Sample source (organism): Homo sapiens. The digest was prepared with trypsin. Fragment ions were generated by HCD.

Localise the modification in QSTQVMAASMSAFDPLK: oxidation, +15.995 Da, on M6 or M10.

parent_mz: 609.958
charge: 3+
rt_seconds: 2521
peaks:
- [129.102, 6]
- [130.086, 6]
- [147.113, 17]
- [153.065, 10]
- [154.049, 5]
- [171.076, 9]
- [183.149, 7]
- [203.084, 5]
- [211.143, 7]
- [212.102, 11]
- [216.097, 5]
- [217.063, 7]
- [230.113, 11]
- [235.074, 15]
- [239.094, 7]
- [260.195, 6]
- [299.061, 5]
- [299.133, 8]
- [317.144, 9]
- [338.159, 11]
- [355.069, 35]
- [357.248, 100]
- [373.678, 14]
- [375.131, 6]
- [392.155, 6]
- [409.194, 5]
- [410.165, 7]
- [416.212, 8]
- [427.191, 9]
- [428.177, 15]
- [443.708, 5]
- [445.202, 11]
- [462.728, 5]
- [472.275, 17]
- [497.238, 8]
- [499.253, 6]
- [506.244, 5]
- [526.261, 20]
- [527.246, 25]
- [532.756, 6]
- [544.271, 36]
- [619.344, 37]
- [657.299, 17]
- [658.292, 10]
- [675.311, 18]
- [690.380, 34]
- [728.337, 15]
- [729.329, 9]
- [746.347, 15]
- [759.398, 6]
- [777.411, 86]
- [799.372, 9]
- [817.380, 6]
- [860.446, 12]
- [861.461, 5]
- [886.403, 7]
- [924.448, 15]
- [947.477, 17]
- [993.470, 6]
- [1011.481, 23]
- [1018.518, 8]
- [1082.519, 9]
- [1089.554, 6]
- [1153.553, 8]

The modification is on M10: QSTQVMAASM(+15.99)SAFDPLK. When tested against b6 at 675.311, b7 at 746.347 and y9 at 1011.481, the placement at M10 holds and the placement at M6 does not.

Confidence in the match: very high
Ions assigned:
- y3, 357.248
- y7, 777.411
- y5, 619.344
- b5, 544.271
- y6, 690.380
- b5-NH3, 527.246
- y9, 1011.481
- b5-H2O, 526.261
- b6, 675.311
- y9-CH4SO, 947.477
- y4, 472.275
- y1, 147.113
- b6-H2O, 657.299
- internal SM(+15.99), 235.074
- b4-NH3, 428.177
- b7, 746.347
- y8, 924.448
- b7-H2O, 728.337
- y8-CH4SO, 860.446
- b4, 445.202
- internal TQ-H2O, 212.102
- internal TQ, 230.113
- y10, 1082.519
- b4-H2O, 427.191
- b3, 317.144
- b8-H2O, 799.372
- y9-H2O(2+), 497.238
- y11, 1153.553
- internal STQV, 416.212
- y10-CH4SO, 1018.518
- b3-H2O, 299.133
- b9-H2O, 886.403
- internal SM(+15.99)-H2O, 217.063
- internal PL, 211.143
- internal PL-CO, 183.149
- y11-CH4SO, 1089.554
- y1-H2O, 129.102
- y1-NH3, 130.086
- y2, 260.195
- y7-H2O, 759.398
- y9-H2O, 993.470
- b8, 817.380
- y10-H2O(2+), 532.756
- internal MA, 203.084
- b2, 216.097
- y9(2+), 506.244
- y8(2+), 462.728